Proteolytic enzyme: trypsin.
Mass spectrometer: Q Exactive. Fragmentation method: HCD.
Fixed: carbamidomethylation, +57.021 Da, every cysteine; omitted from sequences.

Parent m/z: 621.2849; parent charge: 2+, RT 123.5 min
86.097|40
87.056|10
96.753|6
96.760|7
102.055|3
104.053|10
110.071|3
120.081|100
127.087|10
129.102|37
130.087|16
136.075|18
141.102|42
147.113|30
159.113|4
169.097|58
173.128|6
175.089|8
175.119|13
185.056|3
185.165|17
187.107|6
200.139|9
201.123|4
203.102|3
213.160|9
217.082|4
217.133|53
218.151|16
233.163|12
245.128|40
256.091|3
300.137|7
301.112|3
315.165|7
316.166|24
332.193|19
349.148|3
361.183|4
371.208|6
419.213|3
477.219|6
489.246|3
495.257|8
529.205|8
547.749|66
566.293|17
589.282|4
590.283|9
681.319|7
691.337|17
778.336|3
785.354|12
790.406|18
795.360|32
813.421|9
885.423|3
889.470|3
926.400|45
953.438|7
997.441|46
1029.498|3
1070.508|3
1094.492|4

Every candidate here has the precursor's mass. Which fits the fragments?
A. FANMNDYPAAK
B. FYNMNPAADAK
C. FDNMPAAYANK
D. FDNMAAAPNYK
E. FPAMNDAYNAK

E
b and y ions that find a matching peak: 4 for A, 4 for B, 6 for C, 3 for D and 13 for E.

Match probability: 0.99
Peak identities:
120.081 Imm-F
547.749 y10²⁺
169.097 int. PA
217.133 a2
997.441 y9
926.400 y8
141.102 int. PA-CO
245.128 b2
129.102 y1-H2O
795.360 y7
147.113 y1
316.166 b3
332.193 y3
136.075 Imm-Y
566.293 y5
218.151 y2
130.087 y1-NH3
87.056 Imm-N
104.053 Imm-M
200.139 y2-H2O
495.257 y4
529.205 int. PAMND
681.319 y6
300.137 int. PAM
315.165 y3-NH3
1094.492 y10
201.123 y2-NH3
778.336 y7-NH3
301.112 int. NDA
349.148 int. AYN